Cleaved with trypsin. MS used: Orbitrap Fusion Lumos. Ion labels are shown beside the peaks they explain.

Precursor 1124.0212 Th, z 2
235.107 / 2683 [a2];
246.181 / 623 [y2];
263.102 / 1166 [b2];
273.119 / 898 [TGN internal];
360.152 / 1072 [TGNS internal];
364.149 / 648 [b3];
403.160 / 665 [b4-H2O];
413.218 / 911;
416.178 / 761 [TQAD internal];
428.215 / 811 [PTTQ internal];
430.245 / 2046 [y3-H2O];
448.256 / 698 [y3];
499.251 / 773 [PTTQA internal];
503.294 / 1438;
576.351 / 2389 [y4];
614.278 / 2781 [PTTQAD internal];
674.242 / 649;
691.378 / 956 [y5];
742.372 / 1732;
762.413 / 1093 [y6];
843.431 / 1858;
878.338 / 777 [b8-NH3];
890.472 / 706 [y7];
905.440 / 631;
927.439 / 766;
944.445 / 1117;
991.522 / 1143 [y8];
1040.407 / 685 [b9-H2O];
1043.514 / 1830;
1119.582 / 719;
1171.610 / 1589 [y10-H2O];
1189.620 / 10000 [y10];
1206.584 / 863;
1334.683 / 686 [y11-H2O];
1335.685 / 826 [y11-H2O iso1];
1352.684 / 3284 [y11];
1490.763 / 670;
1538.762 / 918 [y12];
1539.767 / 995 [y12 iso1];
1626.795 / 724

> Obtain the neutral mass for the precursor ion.
Using (m/z − 1.00728) × 2, the mass is 2246.028 Da.

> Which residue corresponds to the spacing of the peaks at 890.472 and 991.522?
It works out to 101.050, which fits threonine (T) (residue mass 101.048).

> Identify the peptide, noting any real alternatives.
DFTGNSSWYPTTQADKW[Oxidation]VK (0.90)

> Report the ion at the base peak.
You are looking at y10 at m/z 1189.620, which corresponds to the last 10 residues (PTTQADKWVK), charge 1+.

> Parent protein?
Candidate alpha amylase Glycoside hydrolase family 13 (Fjoh_1948, A5FII4), residues 446 to 464.

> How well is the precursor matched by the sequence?
The theoretical value, m/z 1124.0213, yields a relative error of -0.1 ppm.